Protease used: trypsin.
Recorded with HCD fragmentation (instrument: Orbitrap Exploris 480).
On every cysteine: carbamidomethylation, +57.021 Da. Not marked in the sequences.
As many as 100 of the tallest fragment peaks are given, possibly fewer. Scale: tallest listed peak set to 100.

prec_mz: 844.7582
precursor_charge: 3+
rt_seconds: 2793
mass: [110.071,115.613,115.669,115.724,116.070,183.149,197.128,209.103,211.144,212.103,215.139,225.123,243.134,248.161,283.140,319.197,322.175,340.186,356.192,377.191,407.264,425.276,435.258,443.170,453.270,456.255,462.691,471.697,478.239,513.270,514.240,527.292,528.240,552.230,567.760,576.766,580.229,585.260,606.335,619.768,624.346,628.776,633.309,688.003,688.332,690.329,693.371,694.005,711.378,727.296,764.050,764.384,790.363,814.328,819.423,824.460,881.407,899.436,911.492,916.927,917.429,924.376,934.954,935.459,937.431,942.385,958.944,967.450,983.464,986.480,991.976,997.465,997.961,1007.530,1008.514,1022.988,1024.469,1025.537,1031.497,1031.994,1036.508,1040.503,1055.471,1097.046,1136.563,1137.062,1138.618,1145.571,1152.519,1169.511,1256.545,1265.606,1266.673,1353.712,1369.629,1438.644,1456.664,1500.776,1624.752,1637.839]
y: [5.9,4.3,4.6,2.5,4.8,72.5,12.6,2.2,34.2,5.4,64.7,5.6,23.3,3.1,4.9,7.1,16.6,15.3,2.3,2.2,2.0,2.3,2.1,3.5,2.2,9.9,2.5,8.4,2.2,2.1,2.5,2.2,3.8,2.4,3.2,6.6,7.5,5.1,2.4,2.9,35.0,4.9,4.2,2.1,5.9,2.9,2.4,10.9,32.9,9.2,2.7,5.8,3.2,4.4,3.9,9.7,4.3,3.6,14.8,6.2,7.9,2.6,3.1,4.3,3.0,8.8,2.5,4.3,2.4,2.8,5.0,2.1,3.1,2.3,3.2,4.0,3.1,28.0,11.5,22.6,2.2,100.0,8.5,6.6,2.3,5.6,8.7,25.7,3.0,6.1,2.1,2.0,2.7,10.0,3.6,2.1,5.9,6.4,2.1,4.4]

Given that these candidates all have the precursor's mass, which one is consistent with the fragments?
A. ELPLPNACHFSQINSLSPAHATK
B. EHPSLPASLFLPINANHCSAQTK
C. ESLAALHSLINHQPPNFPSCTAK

It's A: ELPLPNACHFSQINSLSPAHATK.

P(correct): 99%
Peak assignments: imm. H 110.071, y2-NH3++ 116.070, int(LP-CO) 183.149, int(AH) 209.103, int(LP) 211.144, int(PN) 212.103, a2 215.139, b2-H2O 225.123, b2 243.134, y2 248.161, int(PNA) 283.140, y3 319.197, b3-H2O 322.175, b3 340.186, y7++ 356.192, int(PAHA) 377.191, a4 425.276, b4-H2O 435.258, int(PNAC) 443.170, b4 453.270, y4 456.255, int(PAHAT) 478.239, y10++ 513.270, y5 527.292, int(PNACH) 580.229, y6-H2O 606.335, y6 624.346, y7-H2O 693.371, y7 711.378, int(PNACHF) 727.296, y21+++ 764.050, y21+++ isotope 764.384, y15++ 819.423, y8 824.460, y16++ 899.436, y9 911.492, y17++ 934.954, y17++ isotope 935.459, y18-NH3++ 983.464, y18++ 991.976, y10-H2O 1007.530, y10-NH3 1008.514, y10 1025.537, y19-H2O++ 1031.497, y19-NH3++ 1031.994, y19++ 1040.503, y20++ 1097.046, y21-H2O++ 1136.563, y21-NH3++ 1137.062, y11 1138.618, y21++ 1145.571, y12 1266.673, y13 1353.712, y14 1500.776, y15 1637.839